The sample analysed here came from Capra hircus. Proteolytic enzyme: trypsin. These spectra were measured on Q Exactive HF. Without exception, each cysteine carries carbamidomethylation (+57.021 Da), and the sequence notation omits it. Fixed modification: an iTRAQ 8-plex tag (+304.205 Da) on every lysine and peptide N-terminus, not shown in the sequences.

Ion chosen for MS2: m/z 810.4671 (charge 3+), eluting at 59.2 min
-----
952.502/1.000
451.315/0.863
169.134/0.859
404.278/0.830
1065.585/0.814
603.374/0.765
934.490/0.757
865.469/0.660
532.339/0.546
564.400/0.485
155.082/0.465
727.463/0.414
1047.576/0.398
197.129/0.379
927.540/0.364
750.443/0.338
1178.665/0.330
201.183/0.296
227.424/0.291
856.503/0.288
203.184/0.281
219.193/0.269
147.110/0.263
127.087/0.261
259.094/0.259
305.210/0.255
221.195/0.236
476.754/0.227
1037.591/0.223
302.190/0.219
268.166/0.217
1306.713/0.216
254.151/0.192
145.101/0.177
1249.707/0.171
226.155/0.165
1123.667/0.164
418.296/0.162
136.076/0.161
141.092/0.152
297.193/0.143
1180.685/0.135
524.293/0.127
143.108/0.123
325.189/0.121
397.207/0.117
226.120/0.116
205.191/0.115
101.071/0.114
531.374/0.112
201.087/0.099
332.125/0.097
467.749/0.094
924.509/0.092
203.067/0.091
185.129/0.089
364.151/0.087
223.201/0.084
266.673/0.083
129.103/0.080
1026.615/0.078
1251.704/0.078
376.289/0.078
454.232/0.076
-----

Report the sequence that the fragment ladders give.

The precursor sits at m/z 810.4671 with charge 3+, so the neutral mass is 2428.379 Da.

y ladder (C-terminus first), start = water + proton (19.018):
y1 451.315: +432.297 = K(+304.21)
y2 564.400: +113.085 = L/I
y3 727.463: +163.063 = Y
y4 856.503: +129.040 = E
y5 927.540: +71.037 = A
y6 1026.615: +99.075 = V
y7 1123.667: +97.052 = P
y8 1180.685: +57.018 = G
What is left from the last y ion to MH+: 1248.70 = a gap, left open

b series | from N-terminus | start H+ (1.007):
b1 404.278: +403.271 = V with the terminal +304.21
b2 532.339: +128.061 = Q
b3 603.374: +71.035 = A
b4 750.443: +147.069 = F
b5 865.469: +115.026 = D
b6 952.502: +87.033 = S
b7 1065.585: +113.083 = L/I
b8 1178.665: +113.080 = L/I
b9 1249.707: +71.042 = A
b10 1306.713: +57.006 = G

Calculated mass 2428.383 Da; matched peptide VQAFDSLLAGPVAEYLK. The ladders do not distinguish L from I.

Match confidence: almost certain, 99%
Assignments: [(451.315, "y1"), (564.400, "y2"), (727.463, "y3"), (856.503, "y4"), (927.540, "y5"), (1026.615, "y6"), (1123.667, "y7"), (1180.685, "y8"), (404.278, "b1"), (532.339, "b2"), (603.374, "b3"), (750.443, "b4"), (865.469, "b5"), (952.502, "b6"), (1065.585, "b7"), (1178.665, "b8"), (1249.707, "b9"), (1306.713, "b10"), (934.490, "b6-H2O"), (1047.576, "b7-H2O"), (376.289, "a1"), (924.509, "a6"), (1037.591, "a7"), (127.087, "GP-CO internal"), (155.082, "GP internal"), (169.134, "PV-CO internal"), (185.129, "LA internal"), (197.129, "PV internal"), (201.087, "AE internal"), (203.067, "DS internal"), (226.120, "AGP internal"), (254.151, "GPV internal"), (268.166, "PVA internal"), (325.189, "AGPV internal"), (364.151, "AEY internal"), (397.207, "PVAE internal"), (101.071, "Imm-Q"), (136.076, "Imm-Y"), (305.210, "tag ion")]